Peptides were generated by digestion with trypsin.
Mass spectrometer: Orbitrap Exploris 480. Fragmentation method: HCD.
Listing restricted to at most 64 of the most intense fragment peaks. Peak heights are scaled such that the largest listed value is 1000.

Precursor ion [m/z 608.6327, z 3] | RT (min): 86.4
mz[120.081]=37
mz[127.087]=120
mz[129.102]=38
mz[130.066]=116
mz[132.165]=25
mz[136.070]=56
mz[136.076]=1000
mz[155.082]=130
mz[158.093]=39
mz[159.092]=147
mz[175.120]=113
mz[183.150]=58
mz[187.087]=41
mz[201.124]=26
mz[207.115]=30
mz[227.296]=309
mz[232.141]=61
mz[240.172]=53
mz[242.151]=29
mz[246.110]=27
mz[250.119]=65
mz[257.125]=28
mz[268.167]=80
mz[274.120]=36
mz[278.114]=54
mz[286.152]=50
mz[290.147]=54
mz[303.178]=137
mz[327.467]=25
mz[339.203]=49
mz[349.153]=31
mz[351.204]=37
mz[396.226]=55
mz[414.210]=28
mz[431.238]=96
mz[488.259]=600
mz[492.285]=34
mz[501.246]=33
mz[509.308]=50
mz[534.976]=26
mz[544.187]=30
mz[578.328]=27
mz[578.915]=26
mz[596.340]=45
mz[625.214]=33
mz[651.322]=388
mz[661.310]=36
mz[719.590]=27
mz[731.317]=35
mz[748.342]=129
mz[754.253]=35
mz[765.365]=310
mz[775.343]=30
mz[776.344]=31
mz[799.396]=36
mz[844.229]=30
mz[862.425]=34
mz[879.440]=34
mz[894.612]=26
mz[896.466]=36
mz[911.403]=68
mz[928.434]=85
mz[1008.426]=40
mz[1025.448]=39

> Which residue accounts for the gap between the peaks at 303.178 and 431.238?
The observed gap, 128.060, agrees with the residue mass of glutamine (Q), 128.059.

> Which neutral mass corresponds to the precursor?
Result 1822.876 Da; calc: (m/z − 1.00728) × 3.

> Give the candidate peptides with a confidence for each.
#1 GPIQLSWNYNYGQAGR	99%

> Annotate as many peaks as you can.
[(127.09, "a2"), (136.08, "immonium Y"), (155.08, "b2"), (158.09, "y1-NH3"), (159.09, "immonium W"), (175.12, "y1"), (201.12, "internal LS"), (232.14, "y2"), (240.17, "a3"), (242.15, "internal IQ"), (250.12, "internal NY-CO"), (257.13, "internal GQA"), (268.17, "b3"), (274.12, "internal SW"), (278.11, "internal NY"), (286.15, "y3-NH3"), (303.18, "y3"), (339.20, "internal PIQ"), (349.15, "internal YGQ"), (396.23, "b4"), (414.21, "y4-NH3"), (431.24, "y4"), (488.26, "y5"), (492.29, "b5-NH3"), (501.25, "internal LSWN"), (509.31, "b5"), (578.33, "b6-H2O"), (596.34, "b6"), (651.32, "y6"), (748.34, "y7-NH3"), (765.37, "y7"), (879.44, "b8-NH3"), (896.47, "b8"), (911.40, "y8-NH3"), (928.43, "y8"), (1025.45, "y9-NH3")]